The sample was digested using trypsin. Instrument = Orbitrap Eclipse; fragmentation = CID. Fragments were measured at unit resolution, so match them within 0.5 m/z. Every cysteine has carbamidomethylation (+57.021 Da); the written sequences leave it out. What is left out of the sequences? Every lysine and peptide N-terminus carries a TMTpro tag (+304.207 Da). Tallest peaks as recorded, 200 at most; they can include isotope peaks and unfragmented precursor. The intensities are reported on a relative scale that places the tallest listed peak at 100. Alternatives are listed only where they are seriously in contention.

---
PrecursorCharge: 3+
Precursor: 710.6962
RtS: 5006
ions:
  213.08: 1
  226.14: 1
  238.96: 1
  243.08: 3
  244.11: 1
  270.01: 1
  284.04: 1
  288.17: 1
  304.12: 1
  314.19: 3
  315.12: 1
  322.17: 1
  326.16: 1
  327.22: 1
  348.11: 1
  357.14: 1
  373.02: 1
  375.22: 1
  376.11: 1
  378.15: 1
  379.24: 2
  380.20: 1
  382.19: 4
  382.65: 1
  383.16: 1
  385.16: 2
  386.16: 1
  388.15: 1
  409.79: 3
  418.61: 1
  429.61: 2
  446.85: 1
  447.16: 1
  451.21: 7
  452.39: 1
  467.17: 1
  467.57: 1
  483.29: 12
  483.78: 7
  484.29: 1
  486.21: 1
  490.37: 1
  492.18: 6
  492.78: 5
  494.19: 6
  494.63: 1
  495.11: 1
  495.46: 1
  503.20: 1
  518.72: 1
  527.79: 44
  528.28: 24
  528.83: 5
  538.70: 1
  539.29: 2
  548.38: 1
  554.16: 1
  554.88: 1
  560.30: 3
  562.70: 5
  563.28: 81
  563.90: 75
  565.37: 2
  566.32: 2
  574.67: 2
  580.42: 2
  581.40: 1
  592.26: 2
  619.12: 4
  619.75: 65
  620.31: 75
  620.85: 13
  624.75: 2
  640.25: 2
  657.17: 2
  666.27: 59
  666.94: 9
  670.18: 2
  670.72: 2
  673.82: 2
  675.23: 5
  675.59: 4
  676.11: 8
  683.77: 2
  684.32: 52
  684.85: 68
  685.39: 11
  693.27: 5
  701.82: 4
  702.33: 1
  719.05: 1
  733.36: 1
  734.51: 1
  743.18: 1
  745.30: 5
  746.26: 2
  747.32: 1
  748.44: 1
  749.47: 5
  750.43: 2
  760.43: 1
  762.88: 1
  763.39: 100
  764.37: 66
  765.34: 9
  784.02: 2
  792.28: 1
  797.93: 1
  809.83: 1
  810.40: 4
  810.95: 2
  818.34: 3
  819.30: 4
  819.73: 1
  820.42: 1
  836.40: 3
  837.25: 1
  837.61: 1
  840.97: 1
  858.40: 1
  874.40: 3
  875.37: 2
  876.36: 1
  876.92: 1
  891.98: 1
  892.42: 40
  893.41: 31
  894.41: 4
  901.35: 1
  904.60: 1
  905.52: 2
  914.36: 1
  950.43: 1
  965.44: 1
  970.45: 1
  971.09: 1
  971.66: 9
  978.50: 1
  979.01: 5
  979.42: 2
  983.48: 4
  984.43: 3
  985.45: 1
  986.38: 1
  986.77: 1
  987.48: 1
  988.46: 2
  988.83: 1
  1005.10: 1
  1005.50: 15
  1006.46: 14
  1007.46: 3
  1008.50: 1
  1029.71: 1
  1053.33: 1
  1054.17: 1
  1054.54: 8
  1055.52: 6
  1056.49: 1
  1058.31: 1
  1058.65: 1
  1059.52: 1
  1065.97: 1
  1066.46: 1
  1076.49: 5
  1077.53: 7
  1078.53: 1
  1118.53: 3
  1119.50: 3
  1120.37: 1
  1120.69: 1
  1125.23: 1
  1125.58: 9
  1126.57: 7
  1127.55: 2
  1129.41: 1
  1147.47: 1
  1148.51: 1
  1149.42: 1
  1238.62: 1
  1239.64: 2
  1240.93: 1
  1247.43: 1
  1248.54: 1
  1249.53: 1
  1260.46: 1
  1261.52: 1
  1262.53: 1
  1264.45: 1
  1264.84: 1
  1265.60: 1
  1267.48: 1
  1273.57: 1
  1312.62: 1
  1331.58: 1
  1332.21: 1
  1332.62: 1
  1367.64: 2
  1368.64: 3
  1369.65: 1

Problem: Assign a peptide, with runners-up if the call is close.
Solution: TDVESFAALEPTADGFR (confidence 99%)

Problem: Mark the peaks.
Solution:
mz,ion
379.24,y3
380.20,y3 13C
382.19,y7^2+
527.79,b7^2+
563.28,b8^2+
619.75,b9^2+
666.27,y6
684.85,b10^2+
749.47,b4
750.43,b4 13C
763.39,y7
836.40,b5
837.25,b5 13C
874.40,y8-H2O
875.37,y8-H2O 13C
892.42,y8
983.48,b6
984.43,b6 13C
1005.50,y9
1054.54,b7
1055.52,b7 13C
1076.49,y10
1125.58,b8
1126.57,b8 13C
1367.64,b10

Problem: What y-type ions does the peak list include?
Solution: y3, y6, y7, y8, y9 and y10.